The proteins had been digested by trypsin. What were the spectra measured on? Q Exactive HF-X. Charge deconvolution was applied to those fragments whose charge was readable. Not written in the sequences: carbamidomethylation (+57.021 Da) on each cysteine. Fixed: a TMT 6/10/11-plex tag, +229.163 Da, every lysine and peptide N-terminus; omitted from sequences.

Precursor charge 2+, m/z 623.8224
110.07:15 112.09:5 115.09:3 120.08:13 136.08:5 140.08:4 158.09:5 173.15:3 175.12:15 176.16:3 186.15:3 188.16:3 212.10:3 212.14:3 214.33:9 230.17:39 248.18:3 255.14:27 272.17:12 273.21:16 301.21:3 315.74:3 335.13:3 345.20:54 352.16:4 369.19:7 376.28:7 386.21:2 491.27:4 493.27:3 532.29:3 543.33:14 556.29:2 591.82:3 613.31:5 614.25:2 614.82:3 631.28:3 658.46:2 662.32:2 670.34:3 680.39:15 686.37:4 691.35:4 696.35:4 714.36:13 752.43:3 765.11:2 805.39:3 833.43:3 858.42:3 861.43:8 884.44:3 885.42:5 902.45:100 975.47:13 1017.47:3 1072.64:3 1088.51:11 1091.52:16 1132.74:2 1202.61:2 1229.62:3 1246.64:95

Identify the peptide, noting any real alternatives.
  DPNGTFNPR (confident, 99%)

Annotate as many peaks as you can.
175.12: y1; 272.17: y2; 386.21: y3; 691.35: y6; 805.39: y7; 902.45: y8; 345.20: b1; 556.29: b3; 613.31: b4; 714.36: b5; 861.43: b6; 975.47: b7; 158.09: y1-NH3; 255.14: y2-NH3; 369.19: y3-NH3; 884.44: y8-H2O; 885.42: y8-NH3; 696.35: b5-H2O; 686.37: a5; 833.43: a6; 614.82: parent-H2O 2+; 1246.64: parent; 212.10: internal-PN; 631.28: internal-PNGTFN; 112.09: Imm-R-NH3; 120.08: Imm-F; 230.17: intact tag

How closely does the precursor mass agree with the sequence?
That is an error of -0.2 ppm, since the calculated m/z is 623.8225.

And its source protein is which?
1-phosphatidylinositol 4,5-bisphosphate phosphodiesterase delta-1 (PLCD1, P51178), residues 610 to 618.

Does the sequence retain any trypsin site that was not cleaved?
No missed sites.